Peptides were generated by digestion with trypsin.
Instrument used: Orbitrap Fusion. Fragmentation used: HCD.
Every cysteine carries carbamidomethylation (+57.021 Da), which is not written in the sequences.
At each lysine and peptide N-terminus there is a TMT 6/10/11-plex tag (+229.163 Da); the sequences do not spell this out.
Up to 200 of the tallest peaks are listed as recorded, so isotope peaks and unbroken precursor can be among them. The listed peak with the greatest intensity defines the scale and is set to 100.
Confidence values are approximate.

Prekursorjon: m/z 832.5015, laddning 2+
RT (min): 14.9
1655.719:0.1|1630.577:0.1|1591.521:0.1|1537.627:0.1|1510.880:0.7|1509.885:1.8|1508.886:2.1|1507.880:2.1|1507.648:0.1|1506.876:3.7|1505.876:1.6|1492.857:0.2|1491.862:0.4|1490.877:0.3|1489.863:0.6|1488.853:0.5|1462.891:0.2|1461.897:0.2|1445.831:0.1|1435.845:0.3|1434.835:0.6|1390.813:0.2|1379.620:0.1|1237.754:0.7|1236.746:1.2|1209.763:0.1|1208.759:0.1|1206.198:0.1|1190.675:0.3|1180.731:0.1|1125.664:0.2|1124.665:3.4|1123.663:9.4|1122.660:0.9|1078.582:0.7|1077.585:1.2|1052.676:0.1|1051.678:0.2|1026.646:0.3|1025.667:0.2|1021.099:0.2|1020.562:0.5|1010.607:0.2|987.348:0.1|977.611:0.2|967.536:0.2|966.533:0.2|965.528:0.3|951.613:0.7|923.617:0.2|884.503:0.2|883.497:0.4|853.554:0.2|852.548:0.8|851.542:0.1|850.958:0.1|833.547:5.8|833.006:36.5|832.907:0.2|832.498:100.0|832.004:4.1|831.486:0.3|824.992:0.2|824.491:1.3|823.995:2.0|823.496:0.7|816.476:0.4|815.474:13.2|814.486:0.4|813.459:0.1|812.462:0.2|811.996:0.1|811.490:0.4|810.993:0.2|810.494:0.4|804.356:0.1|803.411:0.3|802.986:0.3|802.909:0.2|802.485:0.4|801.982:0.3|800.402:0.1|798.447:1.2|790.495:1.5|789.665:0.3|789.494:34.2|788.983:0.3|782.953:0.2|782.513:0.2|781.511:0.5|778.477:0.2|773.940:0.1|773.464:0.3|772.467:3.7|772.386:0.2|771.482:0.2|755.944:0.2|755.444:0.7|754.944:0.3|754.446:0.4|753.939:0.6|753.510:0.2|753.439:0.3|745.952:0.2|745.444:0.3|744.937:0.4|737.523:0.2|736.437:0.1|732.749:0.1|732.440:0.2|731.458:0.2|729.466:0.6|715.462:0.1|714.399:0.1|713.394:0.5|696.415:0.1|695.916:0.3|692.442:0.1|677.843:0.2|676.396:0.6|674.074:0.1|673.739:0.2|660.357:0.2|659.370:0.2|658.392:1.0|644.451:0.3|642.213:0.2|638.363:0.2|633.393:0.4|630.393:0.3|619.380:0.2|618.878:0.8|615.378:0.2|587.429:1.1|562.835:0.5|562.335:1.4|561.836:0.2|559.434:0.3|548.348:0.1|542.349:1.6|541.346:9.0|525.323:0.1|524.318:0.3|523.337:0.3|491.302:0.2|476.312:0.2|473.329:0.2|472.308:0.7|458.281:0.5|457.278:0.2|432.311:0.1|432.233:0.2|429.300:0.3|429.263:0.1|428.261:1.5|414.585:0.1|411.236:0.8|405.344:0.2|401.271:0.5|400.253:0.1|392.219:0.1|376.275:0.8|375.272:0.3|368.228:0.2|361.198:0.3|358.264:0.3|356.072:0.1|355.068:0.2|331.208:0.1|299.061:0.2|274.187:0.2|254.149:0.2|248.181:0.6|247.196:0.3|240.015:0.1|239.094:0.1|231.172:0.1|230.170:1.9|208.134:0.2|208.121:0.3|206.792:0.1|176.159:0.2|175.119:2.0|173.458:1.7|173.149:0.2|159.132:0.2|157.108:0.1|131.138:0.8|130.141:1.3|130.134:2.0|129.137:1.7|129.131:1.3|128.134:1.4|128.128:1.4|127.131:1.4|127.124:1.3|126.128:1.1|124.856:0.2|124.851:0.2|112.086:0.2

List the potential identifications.
KGHAVGDIPGVR
Estimated probability: 99%
Lower-ranked matches: n/a

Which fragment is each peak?
112.086 is Imm-R-NH3, 126.128 is reporter ion, 127.124 is reporter ion, 127.131 is reporter ion, 128.128 is reporter ion, 128.134 is reporter ion, 129.131 is reporter ion, 129.137 is reporter ion, 130.134 is reporter ion, 130.141 is reporter ion, 131.138 is reporter ion, 157.108 is y1-H2O, 175.119 is y1, 230.170 is cleaved tag, 231.172 is cleaved tag isotope, 254.149 is internal PGV, 274.187 is y2, 331.208 is y3, 411.236 is y4-NH3, 428.261 is y4, 429.263 is y4 isotope, 524.318 is y5-NH3, 525.323 is y5-NH3 isotope, 541.346 is y5, 542.349 is y5 isotope, 559.434 is a1, 562.335 is b7++, 562.835 is b7++ isotope, 587.429 is b1, 618.878 is b8++, 619.380 is b8++ isotope, 638.363 is y6-H2O, 644.451 is b2, 658.392 is b9-H2O++, 695.916 is b10++, 696.415 is b10++ isotope, 713.394 is y7, 714.399 is y7 isotope, 736.437 is b11-H2O++, 753.510 is a3, 781.511 is b3, 782.513 is b3 isotope, 812.462 is y8, 813.459 is y8 isotope, 823.496 is prec-H2O++, 823.995 is prec-NH3++, 824.491 is prec-NH3++ isotope, 824.992 is prec-NH3++ 2nd isotope, 852.548 is b4, 853.554 is b4 isotope, 883.497 is y9, 884.503 is y9 isotope, 923.617 is a5, 951.613 is b5, 1020.562 is y10, 1077.585 is y11, 1078.582 is y11 isotope, 1123.663 is b7, 1124.665 is b7 isotope, 1125.664 is b7 2nd isotope, 1208.759 is a8, 1209.763 is a8 isotope, 1236.746 is b8, 1237.754 is b8 isotope, 1390.813 is b10